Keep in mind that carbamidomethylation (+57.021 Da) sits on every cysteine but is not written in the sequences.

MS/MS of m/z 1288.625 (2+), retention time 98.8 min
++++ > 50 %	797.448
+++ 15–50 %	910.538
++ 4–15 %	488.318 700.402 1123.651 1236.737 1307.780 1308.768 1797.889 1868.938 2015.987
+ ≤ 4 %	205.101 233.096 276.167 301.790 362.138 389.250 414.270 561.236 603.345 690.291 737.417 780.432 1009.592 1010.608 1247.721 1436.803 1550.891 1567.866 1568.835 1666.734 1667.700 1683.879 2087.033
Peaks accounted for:
m/z 276.167: y2+
m/z 389.250: y3+
m/z 488.318: y4+
m/z 603.345: y5+
m/z 700.402: y6+
m/z 797.448: y7+
m/z 910.538: y8+
m/z 1009.592: y9+
m/z 1123.651: y10+
m/z 1236.737: y11+
m/z 1307.780: y12+
m/z 1436.803: y13+
m/z 1567.866: y14+
m/z 1797.889: y16+
m/z 1868.938: y17+
m/z 2015.987: y18+
m/z 2087.033: y19+
m/z 233.096: b2+
m/z 362.138: b3+
m/z 561.236: b5+
m/z 1666.734: b15+
m/z 780.432: y7-NH3+
m/z 690.291: b6-H2O+
m/z 205.101: a2+
Interpretation: TMEQAFADDMEALNVLPPDVITR, probability 99%
PTMs: none
Molecular formula: C111H178N28O38S2
Bonds covered: 19 of 22
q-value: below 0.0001
Source protein: cysteine--tRNA ligase (SMACR_03362, A0A8S8ZV43)
Species: Sordaria macrospora
Precursor neutral mass: 2575.235 Da

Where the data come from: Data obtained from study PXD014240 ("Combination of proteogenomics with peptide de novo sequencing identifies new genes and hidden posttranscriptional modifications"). The biological source of the sample is Sordaria macrospora. Sample conditions: strain: R19027 (wild type); genotype: wild type; genome: PRJNA391581; material: mycelium; time: 7 days; medium: BMM liquid medium; method: trypsin digestion, pH 8. enzyme=trypsin.